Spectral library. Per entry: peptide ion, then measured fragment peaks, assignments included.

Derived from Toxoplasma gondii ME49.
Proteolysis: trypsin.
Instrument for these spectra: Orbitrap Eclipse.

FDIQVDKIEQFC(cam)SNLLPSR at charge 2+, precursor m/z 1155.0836
120.080	11	Imm-F
129.101	15	?
175.118	19	y1
181.523	9	?
200.138	9	?
235.108	9	a2
242.150	33	internal-IQ
263.102	34	b2
342.177	15	y3-NH3
357.176	11	internal-DIQ
359.204	77	y3
376.187	23	b3
393.214	14	?
456.246	10	internal-DIQV
472.289	20	y4
504.246	28	b4
603.311	14	b5
786.453	14	y7
796.925	9	?
946.476	21	y8
959.512	19	b8
1024.538	19	?
1093.547	29	y9
1146.577	12	parent-NH3^2
1193.666	23	?
1204.584	12	y10-NH3
1221.602	39	y10
1332.633	9	y11-H2O
1333.633	12	y11-NH3
1350.647	79	y11
1351.649	100	y11 iso1
1463.733	43	y12
1464.731	73	y12 iso1
1591.823	20	y13
1592.827	43	?
1690.815	10	?
1706.848	33	y14
1707.851	81	?
1805.905	14	y15
1806.922	39	?
Confidence: almost certain, 99%